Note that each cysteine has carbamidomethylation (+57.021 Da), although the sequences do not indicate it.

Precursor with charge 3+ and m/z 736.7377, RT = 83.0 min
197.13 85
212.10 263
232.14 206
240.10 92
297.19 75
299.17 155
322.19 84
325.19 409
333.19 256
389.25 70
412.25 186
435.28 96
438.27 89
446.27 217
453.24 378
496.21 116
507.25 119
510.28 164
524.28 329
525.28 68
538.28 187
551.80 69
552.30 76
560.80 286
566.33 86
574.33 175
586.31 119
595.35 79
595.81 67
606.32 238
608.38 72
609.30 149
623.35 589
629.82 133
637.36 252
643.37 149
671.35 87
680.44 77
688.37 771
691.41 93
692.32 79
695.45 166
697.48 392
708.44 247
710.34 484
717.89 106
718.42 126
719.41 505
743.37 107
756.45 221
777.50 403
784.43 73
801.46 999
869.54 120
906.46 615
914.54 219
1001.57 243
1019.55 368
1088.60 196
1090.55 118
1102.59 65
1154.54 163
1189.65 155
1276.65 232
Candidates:
* (carb)-DSIHLTPVLTSSILNQLTGR | 0.99
Modifications: carbamylation on the N-terminus; Monoisotopic mass: 2207.1910 Da; Intensity explained: 46%; Bond coverage: 14 of 19; Source protein: Serine racemase (SRR, Q9GZT4); Species: Homo sapiens; Order not fixed by the main ion series: D1-H4, P7-V8, G19-R20
Assigned peaks:
197.13 85 int. PV
212.10 263 n/a
232.14 206 y2
240.10 92 n/a
297.19 75 n/a
299.17 155 n/a
322.19 84 n/a
325.19 409 n/a
333.19 256 y3
389.25 70 n/a
412.25 186 n/a
435.28 96 n/a
438.27 89 n/a
446.27 217 y4
453.24 378 n/a
496.21 116 b4
507.25 119 n/a
510.28 164 b9^2
524.28 329 n/a
525.28 68 n/a
538.28 187 n/a
551.80 69 b10-18^2
552.30 76 b10-18^2 iso1
560.80 286 b10^2
566.33 86 n/a
574.33 175 y5
586.31 119 n/a
595.35 79 n/a
595.81 67 n/a
606.32 238 n/a
608.38 72 n/a
609.30 149 b5
623.35 589 n/a
629.82 133 n/a
637.36 252 n/a
643.37 149 n/a
671.35 87 y6-17
680.44 77 n/a
688.37 771 y6
691.41 93 n/a
692.32 79 n/a
695.45 166 n/a
697.48 392 n/a
708.44 247 n/a
710.34 484 b6
717.89 106 n/a
718.42 126 n/a
719.41 505 n/a
743.37 107 n/a
756.45 221 n/a
777.50 403 n/a
784.43 73 y7-17
801.46 999 y7
869.54 120 n/a
906.46 615 b8
914.54 219 y8
1001.57 243 y9
1019.55 368 b9
1088.60 196 y10
1090.55 118 n/a
1102.59 65 b10-18
1154.54 163 n/a
1189.65 155 y11
1276.65 232 b12-18

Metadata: Material from Homo sapiens was analysed. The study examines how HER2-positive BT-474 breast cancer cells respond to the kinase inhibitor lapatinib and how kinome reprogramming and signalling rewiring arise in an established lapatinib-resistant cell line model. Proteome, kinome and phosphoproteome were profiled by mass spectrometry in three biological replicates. Sample conditions: strain: BT-474; material: cultured breast cancer cells; extract: full proteome, hydrophilic strong anion exchange fractionation; fraction: 4. The digest was prepared with trypsin. Fragmentation method: HCD.